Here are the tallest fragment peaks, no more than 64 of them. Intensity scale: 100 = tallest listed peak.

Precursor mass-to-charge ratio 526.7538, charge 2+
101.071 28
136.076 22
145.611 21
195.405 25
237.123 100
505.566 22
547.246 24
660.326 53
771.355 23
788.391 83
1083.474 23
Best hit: TYQLEENR
Est. probability: 90%
Next best: nothing close
Modifications: none
Calculated monoisotopic mass: 1051.4934 Da
Explained intensity: 79%
Bond coverage: 3 of 7
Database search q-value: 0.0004
Neutral mass: 1051.493 Da
Order not fixed by the main ion series: T1-Y2, E5-R8
Explained peaks: 101.071 (Imm-Q) | 136.076 (Imm-Y) | 237.123 (a2) | 547.246 (y4) | 660.326 (y5) | 771.355 (y6-NH3) | 788.391 (y6)

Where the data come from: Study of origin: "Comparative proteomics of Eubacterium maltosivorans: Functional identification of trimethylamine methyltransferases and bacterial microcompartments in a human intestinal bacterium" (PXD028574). Sampled organism(s): Eubacterium maltosivorans. The sample: material: cells; medium: basal medium with 2.5 g/L peptone and 2.5 g/L yeast extract; treatment: betaine; dose: 20 mM; time: late exponential phase. Digested with trypsin. Tandem mass spectra were obtained on Orbitrap Exploris 480 by means of HCD fragmentation.